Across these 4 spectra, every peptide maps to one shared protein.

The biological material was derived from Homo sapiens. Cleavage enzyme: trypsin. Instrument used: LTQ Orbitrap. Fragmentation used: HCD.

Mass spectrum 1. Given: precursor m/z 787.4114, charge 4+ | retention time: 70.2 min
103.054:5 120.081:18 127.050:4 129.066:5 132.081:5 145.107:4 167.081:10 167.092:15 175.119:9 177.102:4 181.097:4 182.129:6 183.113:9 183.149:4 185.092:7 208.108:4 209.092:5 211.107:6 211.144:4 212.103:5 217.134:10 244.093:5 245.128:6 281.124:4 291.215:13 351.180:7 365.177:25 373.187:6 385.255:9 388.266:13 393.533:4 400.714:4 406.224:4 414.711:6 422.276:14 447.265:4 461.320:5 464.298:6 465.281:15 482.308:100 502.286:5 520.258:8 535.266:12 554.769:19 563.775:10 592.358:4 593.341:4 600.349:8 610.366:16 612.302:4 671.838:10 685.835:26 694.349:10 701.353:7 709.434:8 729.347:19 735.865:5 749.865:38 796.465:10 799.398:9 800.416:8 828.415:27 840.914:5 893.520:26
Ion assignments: y4 482.308, b12^2 749.865, b6 828.415, y8 893.520, b11^2 685.835, b5^2 365.177, b5 729.347, b9-H2O^2 554.769, F immonium 120.081, y5 610.366, y4-NH3 465.281, b4 535.266, y7 796.465, int. SP-H2O 167.081, b9^2 563.775, int. PF-CO 217.134, y1 175.119, y3 385.255, b13^2 799.398, b8^2 520.258, y6 709.434, a6 800.416, int. SP 185.092, a5 701.353, b6^2 414.711, int. PFQ 373.187, int. PF 245.128, y4-H2O 464.298, int. AG 129.066, y9-H2O^2 502.286, int. DQ 244.093, b14-H2O^2 840.914, int. PN 212.103, b10^2 612.302, y8^2 447.265, int. PL-CO 183.149, y5-NH3 593.341, int. PL 211.144, b3 406.224
Plausible peptides:
#1 (+144.10)-FGGEH(+57.02)VPNSPFQVTALAGDQPSVQPPLR - 0.90

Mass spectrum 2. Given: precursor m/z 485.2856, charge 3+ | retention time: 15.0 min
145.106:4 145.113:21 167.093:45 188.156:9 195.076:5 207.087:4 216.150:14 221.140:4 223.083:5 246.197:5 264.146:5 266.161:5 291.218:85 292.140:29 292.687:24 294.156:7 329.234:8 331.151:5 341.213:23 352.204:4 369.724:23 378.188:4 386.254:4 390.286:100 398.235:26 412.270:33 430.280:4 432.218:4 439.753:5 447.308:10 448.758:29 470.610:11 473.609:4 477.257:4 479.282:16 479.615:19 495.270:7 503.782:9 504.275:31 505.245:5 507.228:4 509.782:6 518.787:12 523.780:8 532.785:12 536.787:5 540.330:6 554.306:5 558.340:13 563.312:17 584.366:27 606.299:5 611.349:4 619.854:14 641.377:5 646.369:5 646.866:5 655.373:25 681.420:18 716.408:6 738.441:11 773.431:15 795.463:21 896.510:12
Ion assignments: y2 390.286, y1 291.218, b3-H2O 412.270, y8-NH3^2 504.275, y7^2 448.758, int. PH(+57.02) 292.140, y3 584.366, y6^2 398.235, y3^2 292.687, y4^2 341.213, y5^2 369.724, y6 795.463, parent-NH3^3 479.615, y4 681.420, y9^2 563.312, parent-H2O^3 479.282, b7 773.431, b1 216.150, y10^2 619.854, b4 558.340, b9^2 532.785, y7 896.510, y5 738.441, y8-H2O^2 503.782, b2 329.234, b9-H2O^2 523.780, int. H(+57.02)V 294.156, b4-H2O 540.330, b6 716.408, y7-H2O^2 439.753, int. H(+57.02)V-CO 266.161, int. PH(+57.02)-CO 264.146, y9-H2O^2 554.306, b5-H2O 641.377, b3 430.280
Plausible peptides:
#1 (+144.10)-ALTQTGGPH(+57.02)VK(+144.10) - 0.90

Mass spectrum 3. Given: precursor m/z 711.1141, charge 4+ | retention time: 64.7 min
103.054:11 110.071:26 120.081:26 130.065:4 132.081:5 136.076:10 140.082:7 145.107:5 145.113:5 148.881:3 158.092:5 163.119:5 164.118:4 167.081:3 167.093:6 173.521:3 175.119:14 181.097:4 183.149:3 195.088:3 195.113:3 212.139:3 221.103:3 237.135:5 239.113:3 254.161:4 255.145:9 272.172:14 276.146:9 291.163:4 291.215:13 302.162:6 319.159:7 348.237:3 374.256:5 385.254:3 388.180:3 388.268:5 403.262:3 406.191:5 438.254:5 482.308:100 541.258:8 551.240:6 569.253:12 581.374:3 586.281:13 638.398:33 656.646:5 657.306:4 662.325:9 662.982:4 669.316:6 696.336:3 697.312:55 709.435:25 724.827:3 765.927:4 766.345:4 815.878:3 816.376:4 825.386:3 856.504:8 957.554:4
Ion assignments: y4 482.308, b4 697.312, y6 638.398, H immonium 110.071, F immonium 120.081, y7 709.435, y2 272.172, y1 175.119, b3 569.253, Y immonium 136.076, y2-NH3 255.145, a3 541.258, y8 856.504, b1 319.159, a4 669.316, b3-H2O 551.240, int. VH 237.135, b2 406.191, y1-NH3 158.092, b13-NH3^2 816.376, y9 957.554, b12-H2O^2 766.345, y2-H2O 254.161, a1 291.163, y14^2 765.927, b13-H2O^2 815.878, int. HT-H2O 221.103, y5 581.374, b11^2 724.827, int. HT 239.113, b2-H2O 388.180, y3 385.254
Plausible peptides:
#1 (+144.10)-C(+71.04)SYQPTMEGVHTVHVTFAGVPIPR - 0.90

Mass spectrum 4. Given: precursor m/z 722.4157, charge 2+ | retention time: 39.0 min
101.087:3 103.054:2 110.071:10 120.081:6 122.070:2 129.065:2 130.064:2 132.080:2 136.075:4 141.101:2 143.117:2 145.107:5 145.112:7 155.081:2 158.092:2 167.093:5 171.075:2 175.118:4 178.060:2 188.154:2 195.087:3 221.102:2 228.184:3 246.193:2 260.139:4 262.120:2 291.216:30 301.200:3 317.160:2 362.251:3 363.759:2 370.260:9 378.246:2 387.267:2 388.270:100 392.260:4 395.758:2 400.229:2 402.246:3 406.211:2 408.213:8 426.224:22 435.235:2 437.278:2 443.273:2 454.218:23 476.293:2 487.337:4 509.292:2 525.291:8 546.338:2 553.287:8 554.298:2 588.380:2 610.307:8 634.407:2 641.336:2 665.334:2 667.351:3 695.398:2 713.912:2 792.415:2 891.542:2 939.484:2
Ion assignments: y2 388.270, y1 291.216, b3 454.218, a3 426.224, H immonium 110.071, y2-H2O 370.260, b4 553.287, b5 610.307, a4 525.291, F immonium 120.081, int. GH-CO 167.093, y3 487.337, b1 260.139, int. GH 195.087, b2 317.160, b7-H2O 792.415, y7 891.542, b8-H2O 939.484, parent-NH3^2 713.912, y4 634.407
Plausible peptides:
#1 (+144.10)-N(+0.98)GHVGISFVPK(+144.10) - 0.99

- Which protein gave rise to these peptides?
  Filamin-A (FLNA, P21333).